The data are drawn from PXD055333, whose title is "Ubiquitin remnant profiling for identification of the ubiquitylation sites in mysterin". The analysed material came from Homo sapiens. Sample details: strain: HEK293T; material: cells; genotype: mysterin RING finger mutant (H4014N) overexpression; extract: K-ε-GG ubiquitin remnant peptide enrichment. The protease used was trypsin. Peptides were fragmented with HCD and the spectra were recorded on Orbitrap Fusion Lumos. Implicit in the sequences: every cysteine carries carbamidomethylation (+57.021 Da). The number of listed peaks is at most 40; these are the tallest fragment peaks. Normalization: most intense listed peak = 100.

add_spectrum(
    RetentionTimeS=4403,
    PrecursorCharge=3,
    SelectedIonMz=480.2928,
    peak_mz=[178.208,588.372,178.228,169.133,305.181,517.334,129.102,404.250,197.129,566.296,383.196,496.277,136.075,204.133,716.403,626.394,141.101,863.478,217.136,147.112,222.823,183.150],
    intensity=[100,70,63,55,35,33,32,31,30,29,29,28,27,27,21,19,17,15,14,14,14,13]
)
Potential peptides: {"IPVADIK[+114.0429]AIVTGK": "99%"}
PTMs: a diglycine remnant of ubiquitin on K7
Formula: C65H115N17O19
Calculated monoisotopic mass: 1437.8555 Da
Error: +0.7 ppm
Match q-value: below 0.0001
Protein match: Engulfment and cell motility protein 2 (ELMO2, Q96JJ3)
Precursor neutral mass: 1437.857 Da
Order not fixed by the main ion series: I1-D5, I6-K7
Fragment annotation:
147.112  y1 +K
204.133  y2 +G
305.181  y3 +T
404.250  y4 +V
517.334  y5 +I
588.372  y6 +A
496.277  b5
129.102  y1-18
183.150  a2